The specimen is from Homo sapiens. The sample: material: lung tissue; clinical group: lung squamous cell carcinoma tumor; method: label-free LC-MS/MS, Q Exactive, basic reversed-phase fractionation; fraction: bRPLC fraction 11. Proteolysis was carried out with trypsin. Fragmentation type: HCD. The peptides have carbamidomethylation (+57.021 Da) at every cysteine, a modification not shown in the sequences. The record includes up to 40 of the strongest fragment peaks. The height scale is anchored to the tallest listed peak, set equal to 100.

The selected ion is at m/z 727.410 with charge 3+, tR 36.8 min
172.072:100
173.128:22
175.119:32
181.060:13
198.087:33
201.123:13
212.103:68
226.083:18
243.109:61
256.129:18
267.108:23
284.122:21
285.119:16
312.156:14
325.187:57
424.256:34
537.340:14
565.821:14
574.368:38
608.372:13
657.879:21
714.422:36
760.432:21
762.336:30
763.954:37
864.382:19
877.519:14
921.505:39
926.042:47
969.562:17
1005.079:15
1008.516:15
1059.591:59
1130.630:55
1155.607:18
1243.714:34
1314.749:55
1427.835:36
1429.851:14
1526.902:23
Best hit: [Carbamyl]-QASPNIVIALAGNKADLASKR
Posterior probability: 0.99
Theoretical neutral mass: 2179.2073 Da; Explained intensity: 75%; From protein: Ras-related protein Rab-5C (RAB5C, P51148); Taxon: Homo sapiens; Observed mass: 2179.208 Da
Matched peaks: [(175.119, "y1 +R"), (574.368, "y5"), (760.432, "y7 +AD"), (1059.591, "y10 +GNK"), (1130.630, "y11 +A"), (565.821, "y11++"), (1243.714, "y12 +L"), (1314.749, "y13 +A"), (657.879, "y13++"), (1427.835, "y14 +I"), (714.422, "y14++"), (1526.902, "y15 +V"), (763.954, "y15++"), (877.519, "y17++ +NI"), (926.042, "y18++ +P"), (969.562, "y19++ +S"), (1005.079, "y20++ +A"), (172.072, "b1 +[Carbamyl]-Q"), (243.109, "b2 +A"), (226.083, "b2-NH3"), (212.103, "int PN"), (256.129, "int ASP"), (325.187, "int PNI"), (424.256, "int PNIV"), (537.340, "int PNIVI")]